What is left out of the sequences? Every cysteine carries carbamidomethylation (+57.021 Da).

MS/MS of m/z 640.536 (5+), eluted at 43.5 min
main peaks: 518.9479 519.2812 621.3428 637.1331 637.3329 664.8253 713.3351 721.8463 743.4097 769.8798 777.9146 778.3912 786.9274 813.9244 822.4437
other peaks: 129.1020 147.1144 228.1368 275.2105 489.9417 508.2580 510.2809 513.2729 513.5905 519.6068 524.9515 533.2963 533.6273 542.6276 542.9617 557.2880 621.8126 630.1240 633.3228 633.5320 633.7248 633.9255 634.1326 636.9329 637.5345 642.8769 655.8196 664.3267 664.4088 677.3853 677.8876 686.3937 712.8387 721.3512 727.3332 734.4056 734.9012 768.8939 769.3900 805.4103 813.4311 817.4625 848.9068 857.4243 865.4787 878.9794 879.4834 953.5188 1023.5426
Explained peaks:
  129.1020 y1-H2O
  147.1144 y1
  275.2105 y2
  508.2580 b4
  524.9515 b14³⁺
  621.3428 b5
  636.9329 p-H2O⁵⁺
  637.1331 p-NH3⁵⁺
  637.3329 p-NH3⁵⁺+i
  637.5345 p-NH3⁵⁺+2i
  642.8769 b11²⁺
  655.8196 y11-H2O²⁺
  664.8253 y11²⁺
  677.3853 b12-H2O²⁺
  677.8876 b12-H2O²⁺+i
  686.3937 b12²⁺
  712.8387 y12-H2O²⁺
  713.3351 y12-NH3²⁺
  721.8463 y12²⁺
  734.4056 b13-H2O²⁺
  734.9012 b13-NH3²⁺
  743.4097 b13²⁺
  769.3900 y13-H2O²⁺
  769.8798 y13-NH3²⁺
  777.9146 b14-H2O²⁺
  778.3912 y13²⁺
  786.9274 b14²⁺
  813.4311 b15-H2O²⁺
  813.9244 b15-NH3²⁺
  817.4625 b7
  822.4437 b15²⁺
  848.9068 y15-NH3²⁺
  857.4243 y15²⁺
  878.9794 b16²⁺
  879.4834 b16²⁺+i
Likeliest peptide: KTMFLPVKPLESNSALNSQNEHTEVQ[Deamidated]KK (confidence 10%) / KTMFLPVKPLESNSALNSQN[Deamidated]EHTEVQKK (confidence 10%) / KTMFLPVKPLESNSALNSQ[Deamidated]NEHTEVQKK (confidence 5%) / another sequence or form (confidence 75%)
The fragments leave the site open.
Neutral mass: 3197.644 Da

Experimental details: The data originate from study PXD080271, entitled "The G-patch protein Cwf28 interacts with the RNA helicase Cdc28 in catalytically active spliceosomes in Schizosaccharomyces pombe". Species of origin: Schizosaccharomyces pombe. Peptides were generated by digestion with trypsin. Instrument and fragmentation method: LTQ Orbitrap Elite, HCD.